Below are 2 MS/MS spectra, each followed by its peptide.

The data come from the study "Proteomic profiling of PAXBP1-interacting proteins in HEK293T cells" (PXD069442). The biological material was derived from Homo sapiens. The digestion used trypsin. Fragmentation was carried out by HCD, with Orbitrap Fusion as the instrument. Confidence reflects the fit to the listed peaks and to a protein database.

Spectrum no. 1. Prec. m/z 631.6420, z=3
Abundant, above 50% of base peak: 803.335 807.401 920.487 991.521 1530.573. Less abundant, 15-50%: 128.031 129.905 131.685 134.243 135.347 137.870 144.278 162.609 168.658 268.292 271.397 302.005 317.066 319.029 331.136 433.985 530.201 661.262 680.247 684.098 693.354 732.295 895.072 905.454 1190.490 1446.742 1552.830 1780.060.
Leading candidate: DM(+15.99)AGAQAAAVALNEEFLR (90%)
Calculated monoisotopic mass: 1891.9098 Da; Error: -3.0 ppm
Interpreted peaks: 693.35 -> y5 | 807.40 -> y6 | 920.49 -> y7 | 991.52 -> y8 | 661.26 -> b7 | 732.30 -> b8 | 803.34 -> b9

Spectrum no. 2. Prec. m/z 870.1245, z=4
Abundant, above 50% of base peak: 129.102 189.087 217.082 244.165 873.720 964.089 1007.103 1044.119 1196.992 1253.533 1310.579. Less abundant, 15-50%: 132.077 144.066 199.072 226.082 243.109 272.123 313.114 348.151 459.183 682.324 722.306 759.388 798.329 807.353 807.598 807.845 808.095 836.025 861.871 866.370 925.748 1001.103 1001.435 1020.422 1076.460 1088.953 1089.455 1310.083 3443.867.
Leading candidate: DTNQEDGVIISEHGEDEMDMESEKEEEKPK (90%)
Calculated monoisotopic mass: 3476.4719 Da; Error: -0.9 ppm
Interpreted peaks: 244.17 -> y2 | 759.39 -> y6 | 682.32 -> y11++ | 1020.42 -> y17++ | 1088.95 -> y18++ | 1196.99 -> y20++ | 798.33 -> y20+++ | 1253.53 -> y21++ | 836.03 -> y21+++ | 1310.08 -> y22++ | 873.72 -> y22+++ | 925.75 -> y24+++ | 964.09 -> y25+++ | 1007.10 -> y26+++ | 217.08 -> b2 | 459.18 -> b4 | 129.10 -> y1-H2O | 199.07 -> b2-H2O | 313.11 -> b3-H2O | 189.09 -> a2 | 243.11 -> NQ internal | 272.12 -> DGV internal | 1089.46 -> y18++ iso1 | 1310.58 -> y22++ iso1